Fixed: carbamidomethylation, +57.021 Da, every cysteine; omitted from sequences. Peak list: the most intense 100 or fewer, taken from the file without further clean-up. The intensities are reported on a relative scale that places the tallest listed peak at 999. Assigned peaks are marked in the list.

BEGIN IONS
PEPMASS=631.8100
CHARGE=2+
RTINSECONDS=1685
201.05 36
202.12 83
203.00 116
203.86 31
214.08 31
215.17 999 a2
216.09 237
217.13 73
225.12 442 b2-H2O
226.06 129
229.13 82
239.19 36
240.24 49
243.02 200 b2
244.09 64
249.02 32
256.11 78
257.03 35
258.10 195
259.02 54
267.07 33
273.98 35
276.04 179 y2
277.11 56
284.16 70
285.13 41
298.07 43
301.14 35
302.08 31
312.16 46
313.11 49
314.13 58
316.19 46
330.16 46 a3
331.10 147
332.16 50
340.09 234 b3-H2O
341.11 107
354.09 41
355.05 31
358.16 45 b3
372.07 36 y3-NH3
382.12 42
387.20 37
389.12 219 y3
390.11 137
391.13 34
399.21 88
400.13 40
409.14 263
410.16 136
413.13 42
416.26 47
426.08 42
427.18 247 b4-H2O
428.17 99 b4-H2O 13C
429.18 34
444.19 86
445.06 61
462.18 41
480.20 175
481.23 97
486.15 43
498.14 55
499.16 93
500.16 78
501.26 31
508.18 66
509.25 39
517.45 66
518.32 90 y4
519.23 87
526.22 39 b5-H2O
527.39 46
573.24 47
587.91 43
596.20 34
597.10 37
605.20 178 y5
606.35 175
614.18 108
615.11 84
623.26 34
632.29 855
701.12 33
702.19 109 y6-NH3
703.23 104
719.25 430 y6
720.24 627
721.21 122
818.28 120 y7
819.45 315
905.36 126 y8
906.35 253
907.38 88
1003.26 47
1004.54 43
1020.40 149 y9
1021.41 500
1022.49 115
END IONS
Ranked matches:
  ELDSVNSELEK, 99%
Elemental formula: C52H87N13O23; Monoisotopic mass: 1261.6038 Da; Precursor error: +1.3 ppm; Explained intensity: 33%; Bonds covered: 8 of 10; Protein's organism: Bacillus subtilis; Neutral mass: 1261.605 Da

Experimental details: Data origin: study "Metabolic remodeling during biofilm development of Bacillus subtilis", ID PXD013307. Sample source (organism): Bacillus subtilis subsp. subtilis NCIB 3610 = ATCC 6051 = DSM 10. Sample conditions: strain: NCIB 3610; material: pellicle biofilm cells; time: 28 h. Digestion: trypsin. Ions fragmented via HCD. Fragment m/z values are accurate only to about 0.5.